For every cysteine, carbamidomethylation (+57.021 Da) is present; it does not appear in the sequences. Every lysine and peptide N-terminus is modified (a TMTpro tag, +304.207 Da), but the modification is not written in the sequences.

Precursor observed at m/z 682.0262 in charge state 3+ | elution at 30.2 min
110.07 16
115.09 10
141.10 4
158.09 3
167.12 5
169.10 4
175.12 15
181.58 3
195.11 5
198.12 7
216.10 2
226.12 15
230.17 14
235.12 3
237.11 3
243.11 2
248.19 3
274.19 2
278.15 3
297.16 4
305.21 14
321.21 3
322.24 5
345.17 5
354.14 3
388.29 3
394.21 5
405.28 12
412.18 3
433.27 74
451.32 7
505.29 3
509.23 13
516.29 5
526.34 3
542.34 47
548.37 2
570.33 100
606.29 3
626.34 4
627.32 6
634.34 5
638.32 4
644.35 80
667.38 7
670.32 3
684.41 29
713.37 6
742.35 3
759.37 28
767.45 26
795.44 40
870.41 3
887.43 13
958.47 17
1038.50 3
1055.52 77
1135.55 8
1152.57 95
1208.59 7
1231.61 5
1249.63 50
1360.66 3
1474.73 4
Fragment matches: {"175.12": "y1", "274.19": "y2", "516.29": "y4", "644.35": "y5", "759.37": "y6", "887.43": "y7", "958.47": "y8", "1055.52": "y9", "1152.57": "y10", "1249.63": "y11", "1474.73": "y13", "433.27": "b1", "570.33": "b2", "667.38": "b3", "795.44": "b4", "158.09": "y1-NH3", "627.32": "y5-NH3", "742.35": "y6-NH3", "870.41": "y7-NH3", "1038.50": "y9-NH3", "1135.55": "y10-NH3", "1360.66": "y12-NH3", "405.28": "a1", "542.34": "a2", "767.45": "a4", "141.10": "int. PA-CO", "167.12": "int. PP-CO", "169.10": "int. PA", "195.11": "int. PP", "198.12": "int. PQ-CO", "226.12": "int. PQ", "235.12": "int. HP", "243.11": "int. QN", "297.16": "int. PAQ", "394.21": "int. PPAQ", "412.18": "int. PAQN[+0.9840]", "509.23": "int. PPAQN[+0.9840]", "606.29": "int. PPPAQN[+0.9840]", "110.07": "imm(H)", "305.21": "tag ion"}
Best hit: QHPQPPPAQN[+0.9840]QNQVR [0.99]
Elemental formula: C81[13C]7H139N27[15N]2O27
Calculated mass: 2043.0571 Da
Precursor mass error: -0.1 ppm
Intensity explained: 86%
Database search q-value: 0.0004
Measured neutral mass: 2043.057 Da
Order taken from the database: N12-Q13

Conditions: The material is from Mus musculus. The proteins were cleaved with trypsin. Instrument of acquisition: Orbitrap Fusion Lumos.